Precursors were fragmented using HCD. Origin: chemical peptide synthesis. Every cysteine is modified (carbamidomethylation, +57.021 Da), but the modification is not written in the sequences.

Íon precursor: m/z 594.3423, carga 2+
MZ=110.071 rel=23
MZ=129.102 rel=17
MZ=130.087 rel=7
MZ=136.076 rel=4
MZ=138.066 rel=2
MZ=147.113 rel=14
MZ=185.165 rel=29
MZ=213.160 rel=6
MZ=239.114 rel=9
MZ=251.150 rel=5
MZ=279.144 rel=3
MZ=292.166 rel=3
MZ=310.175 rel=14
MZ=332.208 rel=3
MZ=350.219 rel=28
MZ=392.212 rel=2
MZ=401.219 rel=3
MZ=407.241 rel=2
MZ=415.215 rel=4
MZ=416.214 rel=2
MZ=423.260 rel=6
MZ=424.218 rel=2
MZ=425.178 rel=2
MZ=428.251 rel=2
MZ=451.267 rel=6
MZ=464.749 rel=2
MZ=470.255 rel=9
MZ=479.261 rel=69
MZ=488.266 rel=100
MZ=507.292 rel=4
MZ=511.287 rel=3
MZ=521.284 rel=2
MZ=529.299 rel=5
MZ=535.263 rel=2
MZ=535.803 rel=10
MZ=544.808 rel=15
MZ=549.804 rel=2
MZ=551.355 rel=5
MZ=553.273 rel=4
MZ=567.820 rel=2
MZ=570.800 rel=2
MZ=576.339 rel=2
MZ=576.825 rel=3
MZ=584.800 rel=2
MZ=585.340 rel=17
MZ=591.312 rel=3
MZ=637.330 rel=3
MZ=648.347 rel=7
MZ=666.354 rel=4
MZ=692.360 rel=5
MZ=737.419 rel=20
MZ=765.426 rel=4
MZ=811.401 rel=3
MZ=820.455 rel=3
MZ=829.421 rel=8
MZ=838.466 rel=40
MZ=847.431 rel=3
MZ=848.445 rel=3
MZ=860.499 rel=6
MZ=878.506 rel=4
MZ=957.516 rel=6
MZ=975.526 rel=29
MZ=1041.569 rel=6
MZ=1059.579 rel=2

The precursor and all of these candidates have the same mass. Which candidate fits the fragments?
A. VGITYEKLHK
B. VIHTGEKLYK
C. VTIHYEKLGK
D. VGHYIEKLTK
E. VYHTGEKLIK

Best fit: B

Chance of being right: 99%
Peak assignments: 147.11 (y1 +K), 310.18 (y2 +Y), 423.26 (y3 +L), 551.36 (y4 +K), 737.42 (y6 +GE), 838.47 (y7 +T), 975.53 (y8 +H), 488.27 (y8++), 544.81 (y9++ +I), 213.16 (b2 +VI), 350.22 (b3 +H), 451.27 (b4 +T), 637.33 (b6 +GE), 765.43 (b7 +K), 878.51 (b8 +L), 1041.57 (b9 +Y), 521.28 (b9++), 129.10 (y1-H2O), 130.09 (y1-NH3), 292.17 (y2-H2O), 820.46 (y7-H2O), 957.52 (y8-H2O), 479.26 (y8-H2O++), 535.80 (y9-H2O++), 332.21 (b3-H2O), 860.50 (b8-H2O), 185.17 (a2), 585.34 (parent-H2O++), 239.11 (int(HT)), 251.15 (int(IH)), 416.21 (int(TGEK)), 425.18 (int(HTGE)), 428.25 (int(GEKL)), 110.07 (H immonium), 136.08 (Y immonium)